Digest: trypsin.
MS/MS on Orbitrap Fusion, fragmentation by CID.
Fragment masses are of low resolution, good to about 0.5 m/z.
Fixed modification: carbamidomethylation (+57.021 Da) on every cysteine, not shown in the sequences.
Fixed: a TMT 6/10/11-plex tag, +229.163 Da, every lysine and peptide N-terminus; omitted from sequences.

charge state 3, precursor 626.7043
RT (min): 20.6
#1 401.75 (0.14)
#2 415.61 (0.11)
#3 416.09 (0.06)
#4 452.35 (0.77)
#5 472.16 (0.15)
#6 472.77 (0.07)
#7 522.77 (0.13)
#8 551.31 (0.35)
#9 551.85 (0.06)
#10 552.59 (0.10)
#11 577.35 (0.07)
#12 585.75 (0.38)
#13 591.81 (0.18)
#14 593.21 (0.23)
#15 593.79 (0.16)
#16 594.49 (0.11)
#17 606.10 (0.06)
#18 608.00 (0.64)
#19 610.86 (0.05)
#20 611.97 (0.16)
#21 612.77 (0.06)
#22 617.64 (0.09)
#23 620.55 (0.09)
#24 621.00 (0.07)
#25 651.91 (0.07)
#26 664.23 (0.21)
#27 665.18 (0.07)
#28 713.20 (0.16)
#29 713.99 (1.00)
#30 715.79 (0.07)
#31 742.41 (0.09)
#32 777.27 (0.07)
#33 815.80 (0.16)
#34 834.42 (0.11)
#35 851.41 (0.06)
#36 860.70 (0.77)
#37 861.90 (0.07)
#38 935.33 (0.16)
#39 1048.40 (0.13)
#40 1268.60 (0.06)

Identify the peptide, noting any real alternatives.
- KSGVLTGLPDGYGR (confidence 99%)

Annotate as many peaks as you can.
415.61 [b4^2+]; 452.35 [y4]; 472.16 [b5^2+]; 522.77 [b6^2+]; 551.31 [b7^2+]; 593.79 [y12-H2O^2+]; 608.00 [b8^2+]; 664.23 [y6]; 665.18 [y6 M+1]; 713.99 [b10^2+]; 742.41 [b11^2+]; 777.27 [y7]; 834.42 [y8]; 935.33 [y9]; 1048.40 [y10]

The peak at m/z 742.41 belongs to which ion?
m/z 742.41 is due to b11^2+, that is, the first 11 residues (KSGVLTGLPDG), charge 2+.

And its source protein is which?
PFL-like enzyme TdcE (tdcE, P42632), residues 166 to 179.

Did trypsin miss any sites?
Yes: after K1 (1 in all).